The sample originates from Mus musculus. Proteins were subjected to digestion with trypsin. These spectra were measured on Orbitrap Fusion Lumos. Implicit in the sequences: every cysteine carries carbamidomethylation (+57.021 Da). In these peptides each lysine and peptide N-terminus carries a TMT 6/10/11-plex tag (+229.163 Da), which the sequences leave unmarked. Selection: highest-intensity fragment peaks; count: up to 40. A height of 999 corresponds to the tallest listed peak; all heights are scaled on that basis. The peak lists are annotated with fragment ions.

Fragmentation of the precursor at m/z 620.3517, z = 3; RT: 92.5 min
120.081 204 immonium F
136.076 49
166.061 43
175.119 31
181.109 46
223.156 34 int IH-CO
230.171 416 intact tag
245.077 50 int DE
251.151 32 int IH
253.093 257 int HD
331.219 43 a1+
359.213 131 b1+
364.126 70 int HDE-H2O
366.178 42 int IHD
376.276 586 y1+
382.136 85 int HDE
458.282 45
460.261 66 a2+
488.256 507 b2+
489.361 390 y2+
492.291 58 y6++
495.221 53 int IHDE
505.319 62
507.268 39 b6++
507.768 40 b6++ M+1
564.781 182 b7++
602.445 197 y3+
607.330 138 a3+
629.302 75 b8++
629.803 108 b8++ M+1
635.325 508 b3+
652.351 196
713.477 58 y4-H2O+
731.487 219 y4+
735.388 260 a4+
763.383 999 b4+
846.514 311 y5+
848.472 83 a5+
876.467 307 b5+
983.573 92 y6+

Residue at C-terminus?
Lysine (K).

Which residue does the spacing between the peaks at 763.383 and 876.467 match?
Here the gap is 113.084, a match for leucine or isoleucine (L/I) with its residue mass of 113.084.

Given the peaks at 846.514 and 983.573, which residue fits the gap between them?
Gap of 137.059 observed, consistent with residue mass 137.059 for histidine (H).

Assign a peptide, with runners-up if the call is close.
EEFQIHDELLK (confident, 99%)

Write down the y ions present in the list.
y1, y2, y3, y4, y5 and y6.